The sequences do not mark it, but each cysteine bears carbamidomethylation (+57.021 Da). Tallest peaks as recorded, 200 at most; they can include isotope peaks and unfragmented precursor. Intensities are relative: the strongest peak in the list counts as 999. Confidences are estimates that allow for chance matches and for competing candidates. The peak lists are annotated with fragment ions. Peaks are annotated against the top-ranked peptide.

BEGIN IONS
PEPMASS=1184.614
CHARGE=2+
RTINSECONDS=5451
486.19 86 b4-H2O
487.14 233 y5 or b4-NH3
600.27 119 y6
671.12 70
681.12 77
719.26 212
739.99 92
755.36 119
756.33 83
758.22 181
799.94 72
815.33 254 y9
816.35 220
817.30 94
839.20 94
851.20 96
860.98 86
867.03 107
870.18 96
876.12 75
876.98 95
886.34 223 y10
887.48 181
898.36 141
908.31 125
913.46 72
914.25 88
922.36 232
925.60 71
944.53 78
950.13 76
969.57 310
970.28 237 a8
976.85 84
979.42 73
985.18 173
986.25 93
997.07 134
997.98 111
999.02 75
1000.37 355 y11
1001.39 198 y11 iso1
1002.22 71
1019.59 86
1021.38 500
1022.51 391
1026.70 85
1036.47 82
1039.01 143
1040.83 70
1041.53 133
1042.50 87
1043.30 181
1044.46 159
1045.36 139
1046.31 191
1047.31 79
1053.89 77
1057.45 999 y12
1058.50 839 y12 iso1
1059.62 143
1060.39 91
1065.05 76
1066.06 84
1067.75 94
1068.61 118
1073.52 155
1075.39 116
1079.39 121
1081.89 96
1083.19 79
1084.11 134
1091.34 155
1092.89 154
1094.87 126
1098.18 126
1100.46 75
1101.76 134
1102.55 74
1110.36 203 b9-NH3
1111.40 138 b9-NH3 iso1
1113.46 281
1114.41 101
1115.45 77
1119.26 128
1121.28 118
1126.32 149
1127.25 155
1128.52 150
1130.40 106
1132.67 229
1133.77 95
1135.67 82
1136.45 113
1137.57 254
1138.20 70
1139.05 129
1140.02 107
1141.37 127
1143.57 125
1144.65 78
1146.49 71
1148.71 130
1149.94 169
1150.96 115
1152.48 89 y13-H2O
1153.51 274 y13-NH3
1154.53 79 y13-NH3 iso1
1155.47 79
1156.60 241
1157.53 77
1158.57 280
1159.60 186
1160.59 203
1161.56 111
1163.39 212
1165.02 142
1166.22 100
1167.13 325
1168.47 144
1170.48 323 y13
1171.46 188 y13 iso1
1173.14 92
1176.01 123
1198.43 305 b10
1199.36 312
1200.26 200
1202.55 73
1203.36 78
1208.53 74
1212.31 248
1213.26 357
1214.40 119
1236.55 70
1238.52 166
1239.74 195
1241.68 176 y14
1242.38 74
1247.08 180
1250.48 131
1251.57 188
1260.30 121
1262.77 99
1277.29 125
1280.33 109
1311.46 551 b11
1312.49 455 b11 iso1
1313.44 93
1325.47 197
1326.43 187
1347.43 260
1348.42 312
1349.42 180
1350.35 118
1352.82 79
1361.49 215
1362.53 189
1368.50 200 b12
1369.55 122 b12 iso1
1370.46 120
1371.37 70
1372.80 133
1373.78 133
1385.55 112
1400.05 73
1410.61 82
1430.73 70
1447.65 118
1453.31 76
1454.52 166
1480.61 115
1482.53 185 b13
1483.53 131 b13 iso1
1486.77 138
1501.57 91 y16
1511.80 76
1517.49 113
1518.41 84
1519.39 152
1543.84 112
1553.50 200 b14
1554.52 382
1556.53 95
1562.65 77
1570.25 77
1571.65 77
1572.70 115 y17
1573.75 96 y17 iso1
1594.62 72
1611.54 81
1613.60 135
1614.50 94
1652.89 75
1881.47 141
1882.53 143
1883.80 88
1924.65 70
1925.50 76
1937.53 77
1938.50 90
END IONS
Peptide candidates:
1. LYQVEYAMEAIGNAGSAIGILGK | 99%
Formula: C106H170N26O33S
Intensity explained: 25%
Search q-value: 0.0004
Precursor neutral mass: 2367.213 Da
Order not fixed by the main ion series: L1-Y6, M8-E9, G15-A17, I18-K23

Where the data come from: Proteolysis: trypsin. Tandem mass spectra were obtained by CID. Fragment tolerance: 0.5 m/z.